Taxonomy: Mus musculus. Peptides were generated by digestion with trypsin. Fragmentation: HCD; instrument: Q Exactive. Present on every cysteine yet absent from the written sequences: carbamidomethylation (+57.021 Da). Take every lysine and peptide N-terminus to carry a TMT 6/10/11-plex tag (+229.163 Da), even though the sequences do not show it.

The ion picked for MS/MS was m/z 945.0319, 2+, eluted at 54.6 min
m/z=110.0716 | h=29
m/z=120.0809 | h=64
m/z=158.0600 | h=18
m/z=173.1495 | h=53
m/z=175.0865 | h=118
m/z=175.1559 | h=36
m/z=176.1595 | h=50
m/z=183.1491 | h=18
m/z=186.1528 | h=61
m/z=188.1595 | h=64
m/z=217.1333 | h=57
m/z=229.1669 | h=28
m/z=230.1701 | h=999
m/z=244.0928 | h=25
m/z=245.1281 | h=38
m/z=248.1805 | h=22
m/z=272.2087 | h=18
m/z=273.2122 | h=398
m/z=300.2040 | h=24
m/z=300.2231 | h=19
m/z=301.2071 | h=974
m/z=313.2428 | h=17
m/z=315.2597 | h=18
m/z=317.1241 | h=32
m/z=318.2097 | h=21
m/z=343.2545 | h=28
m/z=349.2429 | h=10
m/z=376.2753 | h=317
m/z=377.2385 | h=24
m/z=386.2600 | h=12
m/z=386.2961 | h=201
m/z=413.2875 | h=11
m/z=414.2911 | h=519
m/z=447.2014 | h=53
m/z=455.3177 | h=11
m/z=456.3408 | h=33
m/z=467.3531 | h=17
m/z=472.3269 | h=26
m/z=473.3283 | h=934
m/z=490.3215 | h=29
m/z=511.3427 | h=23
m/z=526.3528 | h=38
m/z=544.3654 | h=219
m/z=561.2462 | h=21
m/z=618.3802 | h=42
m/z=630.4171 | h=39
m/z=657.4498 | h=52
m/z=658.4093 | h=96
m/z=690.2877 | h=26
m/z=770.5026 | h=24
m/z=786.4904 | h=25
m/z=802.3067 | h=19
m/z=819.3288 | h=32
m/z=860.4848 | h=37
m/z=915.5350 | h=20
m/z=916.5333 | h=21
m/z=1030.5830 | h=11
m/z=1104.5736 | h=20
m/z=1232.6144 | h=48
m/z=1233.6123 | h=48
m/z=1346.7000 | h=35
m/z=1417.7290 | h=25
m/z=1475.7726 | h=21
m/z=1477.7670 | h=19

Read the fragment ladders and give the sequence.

Precursor (2+) at m/z 945.0319: neutral mass 1888.049 Da.

Reading from the C-terminal end, the y series starts at water plus a proton (19.018):
y1 376.2753: +357.2575 = K(+229.16)
y2 473.3283: +97.0530 = P
y3 544.3654: +71.0371 = A
y4 657.4498: +113.0844 = L/I
y5 786.4904: +129.0406 = E
y6 915.5350: +129.0446 = E
y? 1475.7726: +560.2376 = unidentified residues
Mass difference, last y ion to MH+: 413.28 = a gap that may be A + L/I, after taking off the terminal +229.16 (this step gives no order)

b ladder, read from the N-terminal end, beginning with a proton (1.007):
b1 301.2071: +300.1998 = A with the terminal +229.16
b2 414.2911: +113.0840 = L/I
b3 511.3427: +97.0516 = P
b4 658.4093: +147.0666 = F
b? 860.4848: +202.0755 = a gap that may be A + M, or D + S, or T + T (this step gives no order)
b? 1232.6144: +372.1296 = unidentified residues

From b 860.4848, y 915.5350 and the neutral mass: 114.04 = N

What the steps support is ALPF[202.0755]NEELAPK; they leave the rest open. Any L could be I.

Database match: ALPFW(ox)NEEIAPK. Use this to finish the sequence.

202.0755: W(ox), 202.074 by calculation
Its calculated mass is 1888.050 Da, and the precursor gives 1888.049.

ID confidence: 90%
Peak annotations: 120.0809 immonium F | 217.1333 int PF-CO | 230.1701 cleaved tag | 244.0928 int NE | 245.1281 int PF | 273.2122 a1 | 301.2071 b1 | 317.1241 int W(ox)N | 376.2753 y1 | 386.2961 a2 | 414.2911 b2 | 447.2014 int PFW(ox) | 455.3177 y2-H2O | 473.3283 y2 | 511.3427 b3 | 526.3528 y3-H2O | 544.3654 y3 | 561.2462 int PFW(ox)N | 630.4171 a4 | 657.4498 y4 | 658.4093 b4 | 690.2877 int PFW(ox)NE | 786.4904 y5 | 819.3288 int PFW(ox)NEE | 860.4848 b5 | 915.5350 y6 | 916.5333 y6+i | 1232.6144 b8 | 1233.6123 b8+i | 1475.7726 y10